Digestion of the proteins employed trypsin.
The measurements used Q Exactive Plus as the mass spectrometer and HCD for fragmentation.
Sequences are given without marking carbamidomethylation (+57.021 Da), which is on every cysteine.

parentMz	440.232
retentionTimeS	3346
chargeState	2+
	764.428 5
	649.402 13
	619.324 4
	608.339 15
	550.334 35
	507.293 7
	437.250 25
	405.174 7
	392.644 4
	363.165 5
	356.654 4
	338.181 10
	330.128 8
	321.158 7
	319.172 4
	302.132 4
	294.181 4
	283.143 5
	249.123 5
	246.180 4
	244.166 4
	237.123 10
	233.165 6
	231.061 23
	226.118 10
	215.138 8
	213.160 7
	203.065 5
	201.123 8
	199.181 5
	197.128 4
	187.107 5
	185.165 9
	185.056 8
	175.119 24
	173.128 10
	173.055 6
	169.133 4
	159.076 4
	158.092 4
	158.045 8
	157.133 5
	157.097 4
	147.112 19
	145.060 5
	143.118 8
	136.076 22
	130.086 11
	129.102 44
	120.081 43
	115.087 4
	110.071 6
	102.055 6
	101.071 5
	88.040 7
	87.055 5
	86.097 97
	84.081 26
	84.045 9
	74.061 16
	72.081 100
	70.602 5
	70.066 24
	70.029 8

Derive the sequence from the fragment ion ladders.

In neutral form, the 2+ precursor at m/z 440.232 has a mass of 878.449 Da.

y series read C-terminus first; origin at water plus a proton (19.018):
y1 175.119: +156.101 = R
y2 338.181: +163.062 = Y
y3 437.250: +99.069 = V
y4 550.334: +113.084 = L/I
y5 649.402: +99.068 = V
y6 764.428: +115.026 = maybe D
MH+ minus the last y ion: 115.03 = D

b series, read from the N-terminus, starting from a proton (1.007):
b2 231.061: +230.054 = maybe D + D
b3 330.128: +99.067 = V

Putting the steps together: D(115.026 Da)VLVYR. This is not a full sequence. L is written for L/I.

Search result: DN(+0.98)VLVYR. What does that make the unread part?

115.026 = N(+0.98) (calculated 115.027)
The whole peptide comes to 878.450 Da, against 878.449 measured.

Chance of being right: 99%
Peak assignments:
| m/z | ion |
|---|---|
| 175.12 | y1 |
| 338.18 | y2 |
| 437.25 | y3 |
| 550.33 | y4 |
| 649.40 | y5 |
| 764.43 | y6 |
| 231.06 | b2 |
| 330.13 | b3 |
| 158.09 | y1-NH3 |
| 321.16 | y2-NH3 |
| 88.04 | a1 |
| 203.07 | a2 |
| 302.13 | a3 |
| 185.17 | internal-VL-CO |
| 213.16 | internal-VL |
| 72.08 | immonium V |
| 86.10 | immonium L/I |
| 136.08 | immonium Y |